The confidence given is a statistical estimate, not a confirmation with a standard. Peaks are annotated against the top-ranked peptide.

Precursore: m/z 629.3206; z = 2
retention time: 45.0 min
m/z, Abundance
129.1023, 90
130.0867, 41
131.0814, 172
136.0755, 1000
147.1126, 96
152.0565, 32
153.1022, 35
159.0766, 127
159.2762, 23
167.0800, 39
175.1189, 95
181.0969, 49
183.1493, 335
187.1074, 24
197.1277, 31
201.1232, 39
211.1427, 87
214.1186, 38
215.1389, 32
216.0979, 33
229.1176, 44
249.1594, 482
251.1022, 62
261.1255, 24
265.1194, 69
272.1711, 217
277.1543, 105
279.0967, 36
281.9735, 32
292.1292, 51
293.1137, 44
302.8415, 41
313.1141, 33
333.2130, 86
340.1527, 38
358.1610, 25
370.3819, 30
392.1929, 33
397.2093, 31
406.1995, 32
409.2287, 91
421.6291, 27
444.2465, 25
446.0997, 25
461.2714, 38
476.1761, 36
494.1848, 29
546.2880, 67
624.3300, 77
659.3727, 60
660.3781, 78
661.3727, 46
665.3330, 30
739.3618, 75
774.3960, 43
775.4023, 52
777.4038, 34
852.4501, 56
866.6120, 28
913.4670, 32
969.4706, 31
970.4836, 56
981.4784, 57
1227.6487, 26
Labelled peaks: 147.1126 [y1 +K], 333.2130 [y3 +SV], 461.2714 [y4 +Q], 624.3300 [y5 +Y], 739.3618 [y6 +D], 852.4501 [y7 +I], 277.1543 [b2 +LY], 406.1995 [b3 +E], 129.1023 [y1-H2O], 130.0867 [y1-NH3], 444.2465 [y4-NH3], 249.1594 [a2], 187.1074 [internal SV], 201.1232 [internal ID-CO], 216.0979 [internal QS], 229.1176 [internal ID], 251.1022 [internal DY-CO], 265.1194 [internal YE-CO], 279.0967 [internal DY], 292.1292 [internal YQ], 293.1137 [internal YE], 340.1527 [internal EID-H2O], 358.1610 [internal EID], 494.1848 [internal DYQS], 136.0755 [imm(Y)]
Assignment: LYEIDYQSVK 99%
Modified residues: none
Formula: C58H88N12O19
Share of listed intensity explained: 53%
Cleavages seen: 7 of 9
Protein match: Amylopullulanase X25 domain-containing protein (PROFUN_03569, A0A2P6MSI5)
Location: 976-985
Precursor neutral mass: 1256.627 Da

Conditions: Organisms in this study: Lodderomyces parapsilosis and Planoprotostelium fungivorum. Amoebae sonicated; granule-enriched pellet extracted with 2% acetic acid, concentrated (10 kDa filter), reduced, alkylated, precipitated, trypsin/LysC digested; nano-LC (Acclaim PepMap C18, 50 cm) on Q Exactive HF, positive mode, data-dependent Top15 HCD. Sample details: material: amoeba trophozoite cytoplasmic granules; medium: 2 mM phosphate buffer with Candida parapsilosis as food; extract: 2% acetic acid extract of membrane pellet, 10 kDa concentrated. Cleaved with trypsin. Analysis was carried out on Q Exactive HF.